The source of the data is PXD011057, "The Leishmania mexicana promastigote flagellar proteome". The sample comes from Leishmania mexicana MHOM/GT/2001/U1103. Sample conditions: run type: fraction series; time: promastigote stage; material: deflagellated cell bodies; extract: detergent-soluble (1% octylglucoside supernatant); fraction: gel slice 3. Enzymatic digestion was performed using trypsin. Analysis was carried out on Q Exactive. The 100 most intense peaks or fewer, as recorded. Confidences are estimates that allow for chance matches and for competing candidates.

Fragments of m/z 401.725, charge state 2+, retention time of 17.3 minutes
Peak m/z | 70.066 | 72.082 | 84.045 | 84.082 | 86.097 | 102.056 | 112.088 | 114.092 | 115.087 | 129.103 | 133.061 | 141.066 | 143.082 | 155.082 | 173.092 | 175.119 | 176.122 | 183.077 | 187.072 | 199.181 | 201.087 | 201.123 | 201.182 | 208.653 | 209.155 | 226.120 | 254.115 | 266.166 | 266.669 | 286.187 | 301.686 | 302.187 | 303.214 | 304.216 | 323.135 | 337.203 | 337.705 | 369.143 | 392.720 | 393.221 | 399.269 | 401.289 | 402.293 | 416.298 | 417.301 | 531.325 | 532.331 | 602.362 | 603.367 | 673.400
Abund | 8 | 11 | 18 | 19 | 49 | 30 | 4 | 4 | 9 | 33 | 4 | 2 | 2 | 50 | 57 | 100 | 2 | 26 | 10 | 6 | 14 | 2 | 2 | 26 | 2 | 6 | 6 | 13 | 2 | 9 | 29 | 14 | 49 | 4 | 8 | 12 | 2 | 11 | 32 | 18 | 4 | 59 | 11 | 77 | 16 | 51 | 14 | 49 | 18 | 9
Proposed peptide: EAADIKR
ID confidence: 0.99
Modified residues: none
Calculated monoisotopic mass: 801.4345 Da
Explained intensity: 77%
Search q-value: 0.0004
From protein: oligopeptidase A (LMXM_02_0740, E9AJN6)
Position in protein: 311-317
Order not fixed by the main ion series: none
Annotated peaks: 175.119 (y1); 416.298 (y3); 173.092 (a2); 531.325 (y4); 303.214 (y2); 602.362 (y5); 86.097 (Imm-L/I); 392.720 (parent-H2O++); 102.056 (a1); 301.686 (y5++); 183.077 (b2-H2O); 84.082 (Imm-K-NH3); 393.221 (parent-H2O++ 13C); 84.045 (Imm-E-H2O); 603.367 (y5 13C); 417.301 (y3 13C); 532.331 (y4 13C); 201.087 (b2); 302.187 (y5++ 13C); 266.166 (y4++); 337.203 (y6++); 369.143 (b4-H2O); 187.072 (AD internal); 286.187 (y2-NH3); 673.400 (y6); 115.087 (AA-CO internal); 254.115 (b3-H2O); 304.216 (y2 13C); 112.088 (Imm-R-NH3); 399.269 (y3-NH3); 266.669 (y4++ 13C); 176.122 (y1 13C); 143.082 (AA internal); 337.705 (y6++ 13C)